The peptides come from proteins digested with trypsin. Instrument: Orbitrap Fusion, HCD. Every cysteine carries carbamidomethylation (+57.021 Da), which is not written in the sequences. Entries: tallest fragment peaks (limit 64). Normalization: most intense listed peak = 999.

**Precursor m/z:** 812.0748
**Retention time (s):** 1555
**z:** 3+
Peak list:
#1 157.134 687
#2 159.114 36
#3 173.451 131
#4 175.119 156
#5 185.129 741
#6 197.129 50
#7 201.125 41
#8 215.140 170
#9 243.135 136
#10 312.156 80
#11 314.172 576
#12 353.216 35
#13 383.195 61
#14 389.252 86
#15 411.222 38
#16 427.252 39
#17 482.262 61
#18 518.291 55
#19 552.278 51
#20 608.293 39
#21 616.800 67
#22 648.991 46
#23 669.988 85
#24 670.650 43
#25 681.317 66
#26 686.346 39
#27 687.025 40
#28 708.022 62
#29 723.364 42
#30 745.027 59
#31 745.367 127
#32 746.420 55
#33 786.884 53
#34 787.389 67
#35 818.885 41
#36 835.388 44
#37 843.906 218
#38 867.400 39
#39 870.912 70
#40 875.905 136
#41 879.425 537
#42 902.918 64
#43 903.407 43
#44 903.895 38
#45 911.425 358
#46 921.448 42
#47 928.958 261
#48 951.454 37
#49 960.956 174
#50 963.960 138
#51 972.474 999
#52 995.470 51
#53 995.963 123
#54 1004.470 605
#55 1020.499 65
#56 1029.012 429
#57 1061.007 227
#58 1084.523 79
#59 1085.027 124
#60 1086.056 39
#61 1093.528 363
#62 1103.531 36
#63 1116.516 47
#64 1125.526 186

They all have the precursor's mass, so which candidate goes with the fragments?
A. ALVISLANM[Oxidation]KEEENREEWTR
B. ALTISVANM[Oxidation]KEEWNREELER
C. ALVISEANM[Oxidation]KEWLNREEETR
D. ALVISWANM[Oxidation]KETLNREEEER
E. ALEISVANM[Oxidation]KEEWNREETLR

Final answer: E, ALEISVANM[Oxidation]KEEWNREETLR. b and y ions with a match: 3 for A, 4 for B, 9 for C, 3 for D and 17 for E.

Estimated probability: 0.99
Peak labels: [(157.134, "a2"), (175.119, "y1"), (185.129, "b2"), (314.172, "b3"), (389.252, "y3"), (427.252, "b4"), (518.291, "y4"), (552.278, "y8²⁺"), (608.293, "y9-NH3²⁺"), (616.800, "y9²⁺"), (681.317, "y10²⁺"), (745.367, "y11²⁺"), (786.884, "y12-CH4SO²⁺"), (787.389, "y12-CH4SO²⁺ M+1"), (818.885, "y12²⁺"), (843.906, "y13-CH4SO²⁺"), (867.400, "y13-NH3²⁺"), (875.905, "y13²⁺"), (879.425, "y14-CH4SO²⁺"), (902.918, "y14-NH3²⁺"), (911.425, "y14²⁺"), (928.958, "y15-CH4SO²⁺"), (960.956, "y15²⁺"), (972.474, "y16-CH4SO²⁺"), (995.470, "y16-H2O²⁺"), (995.963, "y16-NH3²⁺"), (1004.470, "y16²⁺"), (1029.012, "y17-CH4SO²⁺"), (1061.007, "y17²⁺"), (1116.516, "y18-H2O²⁺"), (1125.526, "y18²⁺")]